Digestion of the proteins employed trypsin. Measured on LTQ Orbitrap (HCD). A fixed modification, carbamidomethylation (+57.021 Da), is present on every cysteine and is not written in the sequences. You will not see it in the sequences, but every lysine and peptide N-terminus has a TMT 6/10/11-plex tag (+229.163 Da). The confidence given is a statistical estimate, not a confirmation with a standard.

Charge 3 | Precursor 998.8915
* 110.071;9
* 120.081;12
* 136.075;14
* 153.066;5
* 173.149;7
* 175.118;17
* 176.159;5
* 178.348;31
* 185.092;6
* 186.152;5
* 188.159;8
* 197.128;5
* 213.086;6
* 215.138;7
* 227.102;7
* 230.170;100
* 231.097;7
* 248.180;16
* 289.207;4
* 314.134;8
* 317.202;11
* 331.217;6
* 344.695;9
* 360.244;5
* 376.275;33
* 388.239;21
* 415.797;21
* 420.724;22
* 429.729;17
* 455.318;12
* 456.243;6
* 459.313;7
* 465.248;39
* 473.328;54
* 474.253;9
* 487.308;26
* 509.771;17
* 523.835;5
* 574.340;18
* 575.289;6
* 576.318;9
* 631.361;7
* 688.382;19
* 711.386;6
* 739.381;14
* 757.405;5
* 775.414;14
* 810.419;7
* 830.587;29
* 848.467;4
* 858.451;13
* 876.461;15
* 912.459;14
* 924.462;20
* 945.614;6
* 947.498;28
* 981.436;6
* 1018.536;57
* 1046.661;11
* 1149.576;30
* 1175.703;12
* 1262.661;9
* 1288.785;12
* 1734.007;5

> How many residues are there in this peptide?
23 amino acid residues.

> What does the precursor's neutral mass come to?
Multiplying (m/z − 1.00728) by 3 gives a neutral mass of 2993.653 Da.

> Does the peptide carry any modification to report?
No reportable modification.

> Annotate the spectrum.
197.128 [int IT-H2O] | 213.086 [int TE-H2O] | 215.138 [int IT] | 230.170 [tag ion] | 231.097 [int TE] | 289.207 [a1] | 317.202 [b1] | 360.244 [a2] | 376.275 [y1] | 388.239 [b2] | 415.797 [y3^2] | 455.318 [y2-H2O] | 459.313 [a3] | 473.328 [y2] | 487.308 [b3] | 523.835 [y5^2] | 574.340 [b4] | 631.361 [b5] | 688.382 [b6] | 757.405 [b7-H2O] | 775.414 [b7] | 830.587 [y3] | 848.467 [a8] | 858.451 [b8-H2O] | 876.461 [b8] | 945.614 [y4] | 947.498 [b9] | 1018.536 [b10] | 1046.661 [y5] | 1149.576 [b11] | 1175.703 [y6] | 1262.661 [b12] | 1288.785 [y7]

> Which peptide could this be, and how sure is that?
SAVSGGSTAAMITETIIETDKPK, 99%

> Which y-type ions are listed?
y1, y2, y3, y4, y5, y6 and y7.